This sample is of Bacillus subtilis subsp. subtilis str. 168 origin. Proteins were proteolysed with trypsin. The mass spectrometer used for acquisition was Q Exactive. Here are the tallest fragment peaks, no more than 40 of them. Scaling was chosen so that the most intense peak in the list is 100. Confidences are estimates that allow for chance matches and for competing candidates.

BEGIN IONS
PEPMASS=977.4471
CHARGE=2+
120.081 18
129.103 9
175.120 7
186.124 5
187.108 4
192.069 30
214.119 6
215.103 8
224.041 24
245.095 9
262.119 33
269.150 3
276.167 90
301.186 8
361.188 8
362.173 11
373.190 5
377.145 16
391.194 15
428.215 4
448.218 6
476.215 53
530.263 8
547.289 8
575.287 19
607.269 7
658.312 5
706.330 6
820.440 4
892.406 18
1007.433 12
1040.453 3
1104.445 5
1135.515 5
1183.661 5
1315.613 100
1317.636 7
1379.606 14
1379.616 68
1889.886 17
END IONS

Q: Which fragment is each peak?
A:
- y12-CH4SO, 1315.613
- y2, 276.167
- b4, 476.215
- int(FN), 262.119
- b5, 575.287
- y8, 892.406
- Imm-F, 120.081
- int(DFN), 377.145
- y3, 391.194
- y12, 1379.606
- y9, 1007.433
- b3, 362.173
- int(PM[Oxidation]), 245.095
- a5, 547.289
- b2, 215.103
- int(FNV), 361.188
- y1, 175.120
- y5, 607.269
- int(NV), 214.119
- a4, 448.218
- y6, 706.330
- y3-H2O, 373.190
- int(NV-CO), 186.124
- y10, 1135.515
- a2, 187.108

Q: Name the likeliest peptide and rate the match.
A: VDFNVPM[Oxidation]KDGEVTDDTR [0.99]

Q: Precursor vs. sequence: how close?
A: With a calculated m/z of 977.4466, the error comes to +0.6 ppm.

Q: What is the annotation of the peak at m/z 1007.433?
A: What appears at m/z 1007.433 is y9, namely the last 9 residues (DGEVTDDTR), charge 1+.